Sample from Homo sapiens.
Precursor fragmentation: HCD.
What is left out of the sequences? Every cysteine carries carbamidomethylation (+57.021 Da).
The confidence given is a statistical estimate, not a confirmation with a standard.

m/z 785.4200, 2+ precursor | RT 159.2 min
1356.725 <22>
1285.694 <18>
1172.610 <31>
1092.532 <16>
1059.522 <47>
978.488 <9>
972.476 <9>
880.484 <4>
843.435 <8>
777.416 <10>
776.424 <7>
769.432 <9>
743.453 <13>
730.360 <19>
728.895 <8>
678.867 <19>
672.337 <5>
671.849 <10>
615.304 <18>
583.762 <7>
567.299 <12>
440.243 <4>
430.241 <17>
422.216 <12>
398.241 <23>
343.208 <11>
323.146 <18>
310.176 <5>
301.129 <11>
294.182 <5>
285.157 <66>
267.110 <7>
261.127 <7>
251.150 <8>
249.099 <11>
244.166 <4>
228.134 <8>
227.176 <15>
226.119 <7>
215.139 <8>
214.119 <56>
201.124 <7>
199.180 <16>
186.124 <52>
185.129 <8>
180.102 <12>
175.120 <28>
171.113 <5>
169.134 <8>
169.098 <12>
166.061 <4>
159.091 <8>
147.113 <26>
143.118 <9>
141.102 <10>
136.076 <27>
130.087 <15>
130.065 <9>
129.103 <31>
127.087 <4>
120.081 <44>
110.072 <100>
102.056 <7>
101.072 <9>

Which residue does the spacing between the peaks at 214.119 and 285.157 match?
gap=71.038; residue=alanine (A); residue mass=71.037

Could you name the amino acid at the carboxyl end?
Arginine, symbol R.

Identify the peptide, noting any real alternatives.
- NVALLSQ[Deamidated]LYHSPAR 0.99

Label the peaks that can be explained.
y1 +R (175.120) | y3 +PA (343.208) | y4 +S (430.241) | y5 +H (567.299) | y6 +Y (730.360) | y7 +L (843.435) | y8 +Q[Deamidated] (972.476) | y9 +S (1059.522) | y10 +L (1172.610) | y11 +L (1285.694) | y12 +A (1356.725) | y12²⁺ (678.867) | b2 +NV (214.119) | b3 +A (285.157) | b4 +L (398.241) | a2 (186.124) | precursor-H2O²⁺ (776.424) | internal-PA-CO (141.102) | internal-VA-CO (143.118) | internal-PA (169.098) | internal-VA (171.113) | internal-AL (185.129) | internal-LL-CO (199.180) | internal-LS (201.124) | internal-LL (227.176) | internal-YH (301.129) | imm. H (110.072) | imm. Y (136.076)

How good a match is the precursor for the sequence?
The calculated m/z comes out at 785.4228, for an error of -3.6 ppm.

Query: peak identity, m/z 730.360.
The ion observed at m/z 730.360 is y6. It represents the last 6 residues (YHSPAR), charge 1+.